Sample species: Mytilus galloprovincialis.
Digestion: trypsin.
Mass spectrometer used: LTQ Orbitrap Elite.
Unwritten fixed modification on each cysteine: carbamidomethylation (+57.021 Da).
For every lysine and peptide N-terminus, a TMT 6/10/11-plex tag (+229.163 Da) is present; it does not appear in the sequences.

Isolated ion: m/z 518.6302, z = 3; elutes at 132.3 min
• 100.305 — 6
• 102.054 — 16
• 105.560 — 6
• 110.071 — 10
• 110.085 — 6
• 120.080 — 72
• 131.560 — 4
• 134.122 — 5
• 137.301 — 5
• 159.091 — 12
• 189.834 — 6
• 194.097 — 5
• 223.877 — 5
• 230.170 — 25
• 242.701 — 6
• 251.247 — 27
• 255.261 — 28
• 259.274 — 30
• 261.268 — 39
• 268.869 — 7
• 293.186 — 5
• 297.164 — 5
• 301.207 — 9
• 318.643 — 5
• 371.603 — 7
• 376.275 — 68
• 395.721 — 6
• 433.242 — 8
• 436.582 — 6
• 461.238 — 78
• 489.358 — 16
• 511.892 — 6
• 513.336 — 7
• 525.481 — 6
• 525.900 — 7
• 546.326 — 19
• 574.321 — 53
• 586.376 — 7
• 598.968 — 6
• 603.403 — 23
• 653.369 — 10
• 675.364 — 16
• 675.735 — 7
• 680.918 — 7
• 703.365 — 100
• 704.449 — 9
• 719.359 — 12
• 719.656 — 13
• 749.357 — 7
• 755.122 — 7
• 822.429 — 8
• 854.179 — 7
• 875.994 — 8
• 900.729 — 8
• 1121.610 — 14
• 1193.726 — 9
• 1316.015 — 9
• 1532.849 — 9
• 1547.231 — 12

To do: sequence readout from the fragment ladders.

Precursor record: m/z 518.6302 | charge 3+ | neutral mass 1552.869 Da.

Beginning at water plus a proton (19.018), read the y ions from the C-terminus:
y1 376.275: +357.257 = K(+229.16)
y2 489.358: +113.083 = L/I
y3 603.403: +114.045 = N
y4 704.449: +101.046 = T
Intact peptide (MH+) less the final y ion: 849.43 = an unread stretch

The b-ion series, read from the N-terminus, with a start of 1.007 (one proton):
b1 301.207: +300.200 = A with the terminal +229.16
b2 461.238: +160.031 = C(+57.02)
b3 574.321: +113.083 = L/I
b4 703.365: +129.044 = E

b 703.365 plus y 704.449 differs from the neutral mass plus two protons by 147.07 = F

The matched sequence, ACIEFTNLK, has a theoretical mass of 1552.869 Da. Note that the steps do not separate L from I.

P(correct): 99%
Fragment matches: imm. E (102.054); imm. F (120.080); intact tag (230.170); b1 (301.207); y1 (376.275); a2 (433.242); b2 (461.238); y2 (489.358); a3 (546.326); b3 (574.321); y3-NH3 (586.376); y3 (603.403); a4 (675.364); b4 (703.365); y4 (704.449)